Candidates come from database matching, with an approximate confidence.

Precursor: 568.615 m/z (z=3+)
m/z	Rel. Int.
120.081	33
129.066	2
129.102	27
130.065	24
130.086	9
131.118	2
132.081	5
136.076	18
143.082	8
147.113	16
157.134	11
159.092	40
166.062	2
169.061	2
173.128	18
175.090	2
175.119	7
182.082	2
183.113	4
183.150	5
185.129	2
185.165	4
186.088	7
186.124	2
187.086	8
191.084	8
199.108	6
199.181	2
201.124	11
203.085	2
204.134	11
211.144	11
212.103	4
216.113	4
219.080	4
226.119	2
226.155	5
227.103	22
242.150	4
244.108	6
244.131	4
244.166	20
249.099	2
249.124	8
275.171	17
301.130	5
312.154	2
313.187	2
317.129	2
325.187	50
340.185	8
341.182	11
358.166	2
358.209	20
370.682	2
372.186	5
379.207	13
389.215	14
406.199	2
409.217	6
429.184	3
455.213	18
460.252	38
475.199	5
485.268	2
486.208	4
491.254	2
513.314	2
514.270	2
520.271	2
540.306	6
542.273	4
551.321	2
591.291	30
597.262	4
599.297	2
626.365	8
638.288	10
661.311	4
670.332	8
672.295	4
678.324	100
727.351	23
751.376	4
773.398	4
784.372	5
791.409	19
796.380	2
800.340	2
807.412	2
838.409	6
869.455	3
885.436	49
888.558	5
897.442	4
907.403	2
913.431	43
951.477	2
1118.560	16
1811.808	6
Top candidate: LQHYGAGWLSMANAGK
Confidence: very high, 99%
Modifications: none
Calculated mass: 1702.8250 Da
Share of listed intensity explained: 57%
Bonds covered: 14 of 15
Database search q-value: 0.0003
Taxon: Nematostella vectensis
Precursor neutral mass: 1702.823 Da
Labelled peaks:
- 678.324: y7
- 885.436: a8
- 913.431: b8
- 159.092: W immonium
- 460.252: y5
- 591.291: y6
- 129.102: y1-H2O
- 727.351: b7
- 791.409: y8
- 173.128: int LS-CO
- 136.076: Y immonium
- 275.171: y3
- 147.113: y1
- 389.215: y4
- 379.207: b3
- 204.134: y2
- 201.124: int LS
- 130.086: y1-NH3
- 670.332: b6
- 191.084: int SM-CO
- 186.088: int AN
- 244.108: int GW
- 301.130: int HY
- 372.186: y4-NH3
- 216.113: int GW-CO
- 773.398: y8-H2O
- 219.080: int SM
- 183.113: int LS-H2O
- 242.150: b2
- 542.273: b4
- 486.208: int QHYG
- 599.297: b5
- 175.090: int MA-CO
- 203.085: int MA
- 317.129: int MAN
- 129.066: int GA
- 186.124: y2-H2O

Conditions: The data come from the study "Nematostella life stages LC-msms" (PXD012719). The sample was prepared from Nematostella vectensis. For digestion, trypsin was used. For these measurements the instrument was Q Exactive. Peaks come from MaxQuant's processed lists, in which most multiply charged fragments are given as 1+.